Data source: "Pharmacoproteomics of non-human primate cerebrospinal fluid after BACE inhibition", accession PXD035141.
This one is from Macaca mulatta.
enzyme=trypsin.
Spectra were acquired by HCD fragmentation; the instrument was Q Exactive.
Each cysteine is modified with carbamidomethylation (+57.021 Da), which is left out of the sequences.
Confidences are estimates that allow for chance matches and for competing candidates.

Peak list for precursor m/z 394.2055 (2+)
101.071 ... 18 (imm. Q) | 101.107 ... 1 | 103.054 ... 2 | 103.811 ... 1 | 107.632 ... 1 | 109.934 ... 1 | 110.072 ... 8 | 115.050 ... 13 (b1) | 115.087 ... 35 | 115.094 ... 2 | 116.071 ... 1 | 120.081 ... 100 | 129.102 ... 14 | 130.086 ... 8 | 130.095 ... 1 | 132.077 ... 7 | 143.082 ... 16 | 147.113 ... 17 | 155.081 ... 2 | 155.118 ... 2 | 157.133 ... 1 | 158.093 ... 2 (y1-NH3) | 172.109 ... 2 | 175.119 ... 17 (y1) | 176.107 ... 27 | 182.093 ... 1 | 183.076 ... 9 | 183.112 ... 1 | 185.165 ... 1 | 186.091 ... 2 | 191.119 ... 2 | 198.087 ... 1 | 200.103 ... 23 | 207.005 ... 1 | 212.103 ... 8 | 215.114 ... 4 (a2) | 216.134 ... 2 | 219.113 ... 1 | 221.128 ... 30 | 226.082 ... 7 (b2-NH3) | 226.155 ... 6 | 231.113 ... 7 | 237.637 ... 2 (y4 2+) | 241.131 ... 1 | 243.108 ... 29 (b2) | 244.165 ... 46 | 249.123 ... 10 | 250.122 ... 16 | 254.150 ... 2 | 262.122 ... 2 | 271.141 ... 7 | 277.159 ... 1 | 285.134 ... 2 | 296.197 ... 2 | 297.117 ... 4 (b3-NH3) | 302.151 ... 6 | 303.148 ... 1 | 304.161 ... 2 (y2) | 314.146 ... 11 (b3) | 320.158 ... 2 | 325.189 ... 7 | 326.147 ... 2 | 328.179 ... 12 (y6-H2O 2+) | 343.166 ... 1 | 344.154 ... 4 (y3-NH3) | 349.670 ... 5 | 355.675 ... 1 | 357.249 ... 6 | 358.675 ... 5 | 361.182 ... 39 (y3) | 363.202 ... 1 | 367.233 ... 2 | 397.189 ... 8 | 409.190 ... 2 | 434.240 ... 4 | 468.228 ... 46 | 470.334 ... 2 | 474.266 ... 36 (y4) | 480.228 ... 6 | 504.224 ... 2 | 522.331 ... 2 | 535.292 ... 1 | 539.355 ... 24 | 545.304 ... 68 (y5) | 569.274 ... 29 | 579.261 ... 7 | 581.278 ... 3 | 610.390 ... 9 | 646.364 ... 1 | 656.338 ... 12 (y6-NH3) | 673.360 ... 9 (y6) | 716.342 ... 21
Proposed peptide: (carb)-AQALGER (very likely, 85%); none of these (long shot, 15%)
Modifications: carbamylation on the N-terminus; Calculated monoisotopic mass: 786.3984 Da; Precursor error: -2.5 ppm; Share of listed intensity explained: 31%; Bonds covered: 6 of 6; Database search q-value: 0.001; Protein match: Apolipoprotein E (APOE, I2CYL7); Location: 225-231; Neutral mass: 786.396 Da